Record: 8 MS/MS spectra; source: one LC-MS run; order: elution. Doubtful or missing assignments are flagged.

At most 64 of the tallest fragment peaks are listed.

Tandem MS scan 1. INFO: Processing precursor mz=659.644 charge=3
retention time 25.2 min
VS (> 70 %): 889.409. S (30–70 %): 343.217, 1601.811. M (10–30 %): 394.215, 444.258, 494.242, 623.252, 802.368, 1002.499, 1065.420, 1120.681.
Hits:
1) AVTNNSGTTEISDNETAPR [toss-up, 60%]
Explained peaks:
  444.258 y4
  802.368 y7
  889.409 y8
  1002.499 y9

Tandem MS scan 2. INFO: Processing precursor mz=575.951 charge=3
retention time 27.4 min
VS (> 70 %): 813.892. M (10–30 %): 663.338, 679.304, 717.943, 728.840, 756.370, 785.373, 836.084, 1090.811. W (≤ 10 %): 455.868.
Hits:
1) VGLVEREDFSSGTSSR [very likely, 90%]
Theoretical neutral mass: 1724.8329 Da
Intensity explained: 68%
Protein: Glycerol-3-phosphate dehydrogenase SDP6, mitochondrial (SDP6, Q9SS48)
Explained peaks:
  679.304 y12^2
  728.840 y13^2
  785.373 y14^2
  813.892 y15^2

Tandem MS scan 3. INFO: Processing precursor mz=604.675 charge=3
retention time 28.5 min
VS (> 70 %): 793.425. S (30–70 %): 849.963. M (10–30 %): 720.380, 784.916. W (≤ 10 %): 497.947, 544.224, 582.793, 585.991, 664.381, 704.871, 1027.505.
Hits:
1) IIEEIRQEELHFKK [toss-up, 60%]
Explained peaks:
  664.381 y10^2
  720.380 y11-17^2
  784.916 y12-17^2
  793.425 y12^2
  849.963 y13^2

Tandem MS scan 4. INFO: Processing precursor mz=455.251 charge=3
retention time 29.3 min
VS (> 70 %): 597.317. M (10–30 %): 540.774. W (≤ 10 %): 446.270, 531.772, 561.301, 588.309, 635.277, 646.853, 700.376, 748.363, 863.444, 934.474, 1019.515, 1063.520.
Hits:
1) AVLEAYRDLGTR [very likely, 90%]
Theoretical neutral mass: 1362.7256 Da
Intensity explained: 94%
Explained peaks:
  446.270 y4
  531.772 y9-18^2
  540.774 y9^2
  561.301 y5
  588.309 y10-18^2
  597.317 y10^2
  646.853 y11^2
  700.376 y6-17
  863.444 y7-17
  934.474 y8-17
  1063.520 y9-17

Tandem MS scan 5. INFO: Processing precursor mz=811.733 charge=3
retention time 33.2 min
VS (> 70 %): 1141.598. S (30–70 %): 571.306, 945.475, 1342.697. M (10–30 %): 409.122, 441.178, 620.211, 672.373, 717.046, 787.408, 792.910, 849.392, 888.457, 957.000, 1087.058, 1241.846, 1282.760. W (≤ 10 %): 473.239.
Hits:
1) M(ox)NM(ox)LDLVLEGGSPVGTDNGKTPR [very likely, 90%]
Theoretical neutral mass: 2432.1676 Da
Intensity explained: 79%
Explained peaks:
  409.122 b3
  473.239 y9^2
  571.306 y11^2
  620.211 b5-17
  672.373 y6
  787.408 y7
  792.910 y16^2
  849.392 b7
  888.457 y8
  945.475 y9
  1141.598 y11
  1342.697 y14

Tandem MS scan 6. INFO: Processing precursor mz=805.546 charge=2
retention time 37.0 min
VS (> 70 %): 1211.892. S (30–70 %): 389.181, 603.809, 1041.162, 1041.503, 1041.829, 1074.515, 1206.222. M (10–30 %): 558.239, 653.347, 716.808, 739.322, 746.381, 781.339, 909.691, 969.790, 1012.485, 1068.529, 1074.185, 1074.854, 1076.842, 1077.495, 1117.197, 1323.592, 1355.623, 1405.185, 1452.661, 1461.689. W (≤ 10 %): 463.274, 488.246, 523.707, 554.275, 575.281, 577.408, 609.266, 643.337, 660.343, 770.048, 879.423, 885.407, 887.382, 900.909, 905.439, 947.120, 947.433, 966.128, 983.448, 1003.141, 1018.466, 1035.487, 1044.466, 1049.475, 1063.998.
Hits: unassigned

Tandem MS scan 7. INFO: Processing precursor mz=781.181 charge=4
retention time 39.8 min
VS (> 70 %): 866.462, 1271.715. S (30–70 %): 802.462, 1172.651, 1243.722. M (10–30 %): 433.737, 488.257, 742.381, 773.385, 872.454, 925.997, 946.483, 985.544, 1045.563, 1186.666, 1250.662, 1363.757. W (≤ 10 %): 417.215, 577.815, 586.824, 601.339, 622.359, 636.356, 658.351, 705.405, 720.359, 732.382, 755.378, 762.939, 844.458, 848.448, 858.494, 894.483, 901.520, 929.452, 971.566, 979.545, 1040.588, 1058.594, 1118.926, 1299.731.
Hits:
1) ILVNDRFLSNVPGVYAIGDVIPGPM(ox)LAHK [very likely, 90%]
Theoretical neutral mass: 3120.6794 Da
Intensity explained: 76%
Explained peaks:
  417.215 PGVY internal
  433.737 y8^2
  577.815 b10-18^2
  586.824 b10^2
  601.339 PGVYAI internal
  636.356 b11^2
  705.405 y7-64
  762.939 b14^2
  802.462 y8-64
  844.458 b15^2
  858.494 b7
  866.462 y8
  925.997 y18^2
  971.566 b8
  979.545 y9
  1040.588 b9-18
  1058.594 b9
  1172.651 b10
  1186.666 y12-64
  1243.722 a11
  1250.662 y12
  1271.715 b11
  1363.757 y13

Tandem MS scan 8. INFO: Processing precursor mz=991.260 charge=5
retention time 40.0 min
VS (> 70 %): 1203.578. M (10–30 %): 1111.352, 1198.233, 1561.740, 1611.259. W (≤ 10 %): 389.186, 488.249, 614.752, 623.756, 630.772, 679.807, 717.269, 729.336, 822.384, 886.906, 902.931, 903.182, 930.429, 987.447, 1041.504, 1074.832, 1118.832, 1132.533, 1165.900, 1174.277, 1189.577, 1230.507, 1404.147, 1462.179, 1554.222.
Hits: unassigned

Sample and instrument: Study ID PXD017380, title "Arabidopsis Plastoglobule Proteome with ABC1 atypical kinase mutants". Material from Arabidopsis thaliana was analysed. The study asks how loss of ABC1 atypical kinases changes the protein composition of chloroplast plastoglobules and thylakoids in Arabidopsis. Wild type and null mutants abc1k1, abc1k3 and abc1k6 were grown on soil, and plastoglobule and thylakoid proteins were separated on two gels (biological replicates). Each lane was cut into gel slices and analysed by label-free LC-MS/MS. Recorded for this sample: strain: Col-0; time: 2.5 weeks growth; medium: soil, 16 hour photoperiod. The proteins underwent trypsin digestion. Mass spectrometer used: Q Exactive.